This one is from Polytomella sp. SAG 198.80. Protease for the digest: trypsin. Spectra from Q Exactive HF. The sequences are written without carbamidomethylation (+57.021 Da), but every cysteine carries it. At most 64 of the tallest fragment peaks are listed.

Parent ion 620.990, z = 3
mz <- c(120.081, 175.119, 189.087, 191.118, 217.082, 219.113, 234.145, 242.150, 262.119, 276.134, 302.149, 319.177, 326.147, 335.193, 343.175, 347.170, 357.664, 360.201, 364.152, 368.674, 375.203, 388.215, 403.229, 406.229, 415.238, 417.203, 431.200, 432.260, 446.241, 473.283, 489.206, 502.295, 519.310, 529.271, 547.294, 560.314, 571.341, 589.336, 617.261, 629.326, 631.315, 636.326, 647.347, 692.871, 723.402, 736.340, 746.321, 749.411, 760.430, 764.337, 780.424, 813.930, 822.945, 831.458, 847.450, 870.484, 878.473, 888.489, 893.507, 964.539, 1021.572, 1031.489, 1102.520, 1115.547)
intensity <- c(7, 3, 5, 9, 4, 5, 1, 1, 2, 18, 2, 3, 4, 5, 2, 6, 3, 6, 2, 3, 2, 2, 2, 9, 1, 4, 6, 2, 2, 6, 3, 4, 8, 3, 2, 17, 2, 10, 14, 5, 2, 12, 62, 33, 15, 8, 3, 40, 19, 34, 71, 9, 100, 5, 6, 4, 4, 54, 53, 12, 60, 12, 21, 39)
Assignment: SEFLLRPENWSVVER
Confidence: very strong
Not ruled out: none in contention
Modified residues: none
Elemental formula: C84H129N23O25
Matched intensity: 30%
Protein: Adenosine kinase (PPAR00522_LOCUS11291, A0A7S0YGI6)
Position in protein: 147-161
Peak identities:
120.081,imm(F)
175.119,y1
189.087,a2
217.082,b2
364.152,b3
403.229,y3
502.295,y4
589.336,y5
636.326,y10 2+
692.871,y11 2+
749.411,y12 2+
822.945,y13 2+
1115.547,y9
Probable second peptide in the scan: STHYQFPIGAISSIANR (3+, m/z 621.32): b3 326.147, y3 360.201, y4 473.283, b4 489.206, y5 560.314, y6 647.347, y7 760.430, b6 764.337, y9 888.489, b9 1031.489